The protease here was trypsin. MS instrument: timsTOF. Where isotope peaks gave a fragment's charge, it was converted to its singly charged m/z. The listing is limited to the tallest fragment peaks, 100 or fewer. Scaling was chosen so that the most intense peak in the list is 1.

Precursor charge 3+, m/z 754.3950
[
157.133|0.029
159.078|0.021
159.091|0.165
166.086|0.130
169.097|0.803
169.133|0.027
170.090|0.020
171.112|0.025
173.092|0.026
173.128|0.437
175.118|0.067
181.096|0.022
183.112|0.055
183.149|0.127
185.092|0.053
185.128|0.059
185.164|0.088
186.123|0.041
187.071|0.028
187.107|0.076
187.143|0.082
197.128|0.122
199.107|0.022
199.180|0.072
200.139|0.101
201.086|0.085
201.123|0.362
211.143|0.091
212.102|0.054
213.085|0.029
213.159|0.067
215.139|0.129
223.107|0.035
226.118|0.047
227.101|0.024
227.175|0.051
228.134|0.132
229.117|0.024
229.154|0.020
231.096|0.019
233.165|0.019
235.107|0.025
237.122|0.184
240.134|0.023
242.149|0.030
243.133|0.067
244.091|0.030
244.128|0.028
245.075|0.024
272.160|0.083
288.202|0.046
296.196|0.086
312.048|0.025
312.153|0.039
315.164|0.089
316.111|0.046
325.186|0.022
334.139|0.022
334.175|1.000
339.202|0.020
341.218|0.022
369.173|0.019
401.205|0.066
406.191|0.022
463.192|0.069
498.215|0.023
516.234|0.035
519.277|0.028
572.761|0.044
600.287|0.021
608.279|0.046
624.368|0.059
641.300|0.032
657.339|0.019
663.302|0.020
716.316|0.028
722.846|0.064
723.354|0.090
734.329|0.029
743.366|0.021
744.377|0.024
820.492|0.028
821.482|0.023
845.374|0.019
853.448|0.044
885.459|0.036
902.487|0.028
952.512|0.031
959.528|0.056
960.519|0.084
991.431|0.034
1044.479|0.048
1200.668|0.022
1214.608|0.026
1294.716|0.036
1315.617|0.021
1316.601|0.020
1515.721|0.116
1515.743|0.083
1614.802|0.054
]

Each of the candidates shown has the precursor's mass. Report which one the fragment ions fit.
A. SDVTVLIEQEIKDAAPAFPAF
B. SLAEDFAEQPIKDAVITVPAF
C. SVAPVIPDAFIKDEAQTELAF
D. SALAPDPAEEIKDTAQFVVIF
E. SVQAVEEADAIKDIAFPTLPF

The answer is B.

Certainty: 99%
Interpreted peaks: 166.086 [y1], 173.128 [a2], 183.112 [b2-H2O], 201.123 [b2], 237.122 [y2], 272.160 [b3], 315.164 [internal-KDA], 316.111 [internal-AED], 334.139 [internal-DFA], 334.175 [y3], 339.202 [internal-QPI], 401.205 [b4], 498.215 [b5-H2O], 516.234 [b5], 624.368 [internal-PIKDAV], 663.302 [b6], 716.316 [b7-H2O], 722.846 [b13^2+], 723.354 [b13^2+ 13C], 734.329 [b7], 845.374 [b8-H2O], 991.431 [b9], 1515.743 [b14], 1614.802 [b15]